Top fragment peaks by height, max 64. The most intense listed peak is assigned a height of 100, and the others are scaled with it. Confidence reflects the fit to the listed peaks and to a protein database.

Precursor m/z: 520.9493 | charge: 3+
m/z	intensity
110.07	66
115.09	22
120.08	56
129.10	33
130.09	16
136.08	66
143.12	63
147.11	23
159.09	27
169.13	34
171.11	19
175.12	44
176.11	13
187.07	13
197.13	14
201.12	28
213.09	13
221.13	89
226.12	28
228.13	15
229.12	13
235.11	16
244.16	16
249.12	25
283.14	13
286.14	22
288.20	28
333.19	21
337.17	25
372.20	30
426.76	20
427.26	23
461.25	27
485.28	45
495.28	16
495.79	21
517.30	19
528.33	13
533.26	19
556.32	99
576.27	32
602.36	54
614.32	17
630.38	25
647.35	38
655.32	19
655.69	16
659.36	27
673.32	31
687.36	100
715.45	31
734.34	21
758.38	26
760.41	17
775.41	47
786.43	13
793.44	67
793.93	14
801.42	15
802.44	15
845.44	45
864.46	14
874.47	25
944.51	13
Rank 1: RSQLAMVQTNWVK [very strong]
Modified residues: none; Formula: C68H113N21O19S; Precursor error: +1.2 ppm; Intensity explained: 29%; Neutral mass: 1559.826 Da
Identified fragments: y1+ = 147.11 | y5+ = 647.35 | y6+ = 775.41 | y7+ = 874.47 | b3+ = 372.20 | b4+ = 485.28 | b5+ = 556.32 | b6+ = 687.36 | b7+ = 786.43 | y1-H2O+ = 129.10 | y1-NH3+ = 130.09 | y6-NH3+ = 758.38 | a5+ = 528.33 | a6+ = 659.36 | Imm-W = 159.09

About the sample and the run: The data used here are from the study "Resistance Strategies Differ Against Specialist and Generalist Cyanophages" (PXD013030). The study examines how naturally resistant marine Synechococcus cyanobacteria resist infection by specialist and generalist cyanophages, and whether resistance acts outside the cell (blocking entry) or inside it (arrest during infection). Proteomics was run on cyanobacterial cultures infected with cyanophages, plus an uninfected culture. Conditions of this sample: organism: Synechococcus; treatment: cyanophage infection. Digestion was done with trypsin. Data were collected with HCD fragmentation on Q Exactive.